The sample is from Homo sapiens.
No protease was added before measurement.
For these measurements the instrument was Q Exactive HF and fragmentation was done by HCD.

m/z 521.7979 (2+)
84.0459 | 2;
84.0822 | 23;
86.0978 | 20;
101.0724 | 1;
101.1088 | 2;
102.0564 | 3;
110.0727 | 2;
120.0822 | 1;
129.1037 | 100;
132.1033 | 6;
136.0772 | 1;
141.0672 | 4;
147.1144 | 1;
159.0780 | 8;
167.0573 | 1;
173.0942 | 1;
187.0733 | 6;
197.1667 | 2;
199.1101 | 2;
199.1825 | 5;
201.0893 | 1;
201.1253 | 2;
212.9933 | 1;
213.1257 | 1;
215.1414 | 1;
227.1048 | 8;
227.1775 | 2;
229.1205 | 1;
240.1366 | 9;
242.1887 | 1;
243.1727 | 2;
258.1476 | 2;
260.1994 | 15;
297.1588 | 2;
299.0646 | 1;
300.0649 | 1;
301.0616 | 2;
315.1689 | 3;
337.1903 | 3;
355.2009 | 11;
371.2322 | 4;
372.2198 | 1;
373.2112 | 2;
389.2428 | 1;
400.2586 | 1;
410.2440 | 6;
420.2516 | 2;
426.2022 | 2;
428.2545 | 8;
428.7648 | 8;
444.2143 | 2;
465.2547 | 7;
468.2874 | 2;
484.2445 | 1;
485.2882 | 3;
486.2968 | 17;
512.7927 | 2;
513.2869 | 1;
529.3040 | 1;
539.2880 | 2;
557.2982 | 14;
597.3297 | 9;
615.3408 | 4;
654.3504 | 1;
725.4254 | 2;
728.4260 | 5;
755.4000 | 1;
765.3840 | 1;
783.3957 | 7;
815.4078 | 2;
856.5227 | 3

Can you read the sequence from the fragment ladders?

In neutral form, the 2+ precursor at m/z 521.7979 has a mass of 1041.581 Da.

Stepping through the y ions from the C-terminus, beginning from water plus a proton (19.018):
y1 132.1033: +113.0855 = L/I
y2 260.1994: +128.0961 = K
y3 389.2428: +129.0434 = E
y4 486.2968: +97.0540 = P
y5 615.3408: +129.0440 = E
y6 728.4260: +113.0852 = L/I
y7 856.5227: +128.0967 = K
From the final y ion to the whole peptide (MH+): 186.07 = possibly W, or A + D, or E + G

Reading the b ions from the N-terminus, with a proton (1.007) as the start:
b(n) 187.0733: +186.0660 = possibly W, or A + D, or E + G
b(n) 315.1689: +128.0956 = K
b(n) 428.2545: +113.0856 = L/I
b(n) 557.2982: +129.0437 = E
b(n) 654.3504: +97.0522 = P
b(n) 783.3957: +129.0453 = E
Going from the last b ion to the whole peptide (MH+ minus water): 241.18 = possibly K + L/I

Sequence with mass gaps: {186.0660}KLEPEKL. Any L could be I.

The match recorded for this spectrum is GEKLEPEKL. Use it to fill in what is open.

The gap of 186.0660 is GE, calculated 186.064.
The whole peptide comes to 1041.571 Da, against 1041.581 measured.

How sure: confident
Annotation: 84.0459 (immonium E-H2O), 84.0822 (immonium K-NH3), 86.0978 (immonium L/I), 101.1088 (immonium K), 102.0564 (immonium E), 132.1033 (y1), 159.0780 (a2), 187.0733 (b2), 199.1101 (int(EP-CO)), 227.1048 (int(EP)), 240.1366 (int(EK-H2O)), 242.1887 (y2-H2O), 243.1727 (y2-NH3), 258.1476 (int(EK)), 260.1994 (y2), 297.1588 (b3-H2O), 315.1689 (b3), 337.1903 (int(PEK-H2O)), 355.2009 (int(PEK)), 371.2322 (y3-H2O), 372.2198 (y3-NH3), 389.2428 (y3), 400.2586 (a4), 410.2440 (b4-H2O), 420.2516 (y7-NH3++), 428.2545 (b4), 428.7648 (y7++), 468.2874 (y4-H2O), 484.2445 (int(EPEK)), 486.2968 (y4), 512.7927 (precursor-H2O++), 513.2869 (precursor-NH3++), 529.3040 (a5), 539.2880 (b5-H2O), 557.2982 (b5), 597.3297 (y5-H2O), 615.3408 (y5), 654.3504 (b6), 728.4260 (y6), 755.4000 (a7), 765.3840 (b7-H2O), 783.3957 (b7), 856.5227 (y7)